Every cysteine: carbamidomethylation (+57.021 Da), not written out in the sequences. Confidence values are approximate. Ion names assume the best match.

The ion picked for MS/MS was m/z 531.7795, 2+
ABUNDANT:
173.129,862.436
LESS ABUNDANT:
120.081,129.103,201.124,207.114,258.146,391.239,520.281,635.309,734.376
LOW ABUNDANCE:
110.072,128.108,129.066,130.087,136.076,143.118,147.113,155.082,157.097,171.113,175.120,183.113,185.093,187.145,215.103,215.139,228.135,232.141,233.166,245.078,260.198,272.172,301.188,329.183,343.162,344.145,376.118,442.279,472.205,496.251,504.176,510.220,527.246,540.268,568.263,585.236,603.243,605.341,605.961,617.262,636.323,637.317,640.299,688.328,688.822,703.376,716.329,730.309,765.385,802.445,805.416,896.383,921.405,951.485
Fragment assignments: y1 147.113; y2 260.198; y3 391.239; y4 520.281; y5 635.309; y6 734.376; y7 805.416; y8 862.436; b2 201.124; b3 258.146; b4 329.183; y1-H2O 129.103; y1-NH3 130.087; b2-H2O 183.113; a2 173.129; a4 301.188; internal GA 129.066; internal IG-CO 143.118; internal IG 171.113; internal VD 215.103; internal GAV 228.135; internal DE 245.078; internal GAVD 343.162; internal VDE 344.145; internal DEM 376.118
Proposed sequence: SIGAVDEMLK
Match probability: 0.99
Next best: nothing close
Molecular formula: C45H79N11O16S
Monoisotopic mass: 1061.5427 Da
Precursor mass error: +1.6 ppm
Share of listed intensity explained: 75%
Backbone bonds with an ion: 8 of 9
Protein: Nuclear nucleic acid-binding protein C1D (C1D, Q13901)
Taxon: Homo sapiens
Measured neutral mass: 1061.544 Da
Residues whose order the peaks leave open: S1-I2

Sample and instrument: Taxonomy: Homo sapiens. The experiment used HCD for fragmentation.